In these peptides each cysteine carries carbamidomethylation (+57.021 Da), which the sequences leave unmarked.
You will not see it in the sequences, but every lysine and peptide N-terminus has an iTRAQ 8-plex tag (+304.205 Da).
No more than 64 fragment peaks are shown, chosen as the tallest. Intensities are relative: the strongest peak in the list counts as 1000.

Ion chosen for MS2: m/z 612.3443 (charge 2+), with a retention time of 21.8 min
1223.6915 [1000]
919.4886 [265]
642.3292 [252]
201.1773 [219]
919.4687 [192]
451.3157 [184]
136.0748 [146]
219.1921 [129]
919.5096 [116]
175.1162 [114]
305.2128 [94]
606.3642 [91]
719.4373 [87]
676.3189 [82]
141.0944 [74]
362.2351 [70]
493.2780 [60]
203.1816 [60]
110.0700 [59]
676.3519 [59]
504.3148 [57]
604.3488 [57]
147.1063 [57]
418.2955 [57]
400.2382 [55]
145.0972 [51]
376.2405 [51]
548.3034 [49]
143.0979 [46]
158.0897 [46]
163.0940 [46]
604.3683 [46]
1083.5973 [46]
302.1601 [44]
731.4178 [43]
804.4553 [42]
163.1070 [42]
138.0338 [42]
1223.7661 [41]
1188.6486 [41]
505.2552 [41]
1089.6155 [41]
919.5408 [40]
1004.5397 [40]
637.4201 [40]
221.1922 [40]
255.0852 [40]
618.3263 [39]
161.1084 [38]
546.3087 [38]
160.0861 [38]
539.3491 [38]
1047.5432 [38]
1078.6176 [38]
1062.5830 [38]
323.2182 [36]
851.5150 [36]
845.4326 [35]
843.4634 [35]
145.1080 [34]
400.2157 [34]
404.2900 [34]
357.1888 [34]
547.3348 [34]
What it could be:
  GMLLMAQR: good
Elemental formula: C45[13C]7H94N15[15N]O13S2
Share of listed intensity explained: 33%
Species: Arachis hypogaea
Precursor neutral mass: 1222.674 Da
Residues the ladder does not order: M5-Q7
Peak assignments: 175.1162 is y1 | 505.2552 is y4 | 731.4178 is y6 | 362.2351 is b1 | 493.2780 is b2 | 606.3642 is b3 | 719.4373 is b4 | 158.0897 is y1-NH3 | 357.1888 is y3-NH3 | 845.4326 is y7-NH3 | 1223.6915 is precursor | 305.2128 is intact tag

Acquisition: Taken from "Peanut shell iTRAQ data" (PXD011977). Sampled organism(s): Arachis hypogaea. Cleaved with trypsin. Instrument used: TripleTOF 5600.